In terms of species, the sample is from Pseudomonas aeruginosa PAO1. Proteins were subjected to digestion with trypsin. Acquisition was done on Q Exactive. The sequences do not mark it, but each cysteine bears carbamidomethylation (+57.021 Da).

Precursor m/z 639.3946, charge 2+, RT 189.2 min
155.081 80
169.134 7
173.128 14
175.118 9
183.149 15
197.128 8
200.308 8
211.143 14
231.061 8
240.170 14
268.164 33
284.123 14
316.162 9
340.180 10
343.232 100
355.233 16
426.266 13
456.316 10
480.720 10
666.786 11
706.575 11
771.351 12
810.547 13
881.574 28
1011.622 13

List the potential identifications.
GPLEALVAALPVK
Probability correct: 99%
Not ruled out: none found

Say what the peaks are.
[(343.232, "y3"), (456.316, "y4"), (810.547, "y8"), (881.574, "y9"), (155.081, "b2"), (268.164, "b3"), (240.170, "a3"), (169.134, "internal PV-CO"), (183.149, "internal PL-CO"), (197.128, "internal PV"), (211.143, "internal PL"), (355.233, "internal ALVA")]

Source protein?
2-isopropylmalate synthase (leuA, Q9HXK5), residues 478 to 490.

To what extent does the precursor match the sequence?
We calculate m/z 639.3950, so the error is -0.6 ppm.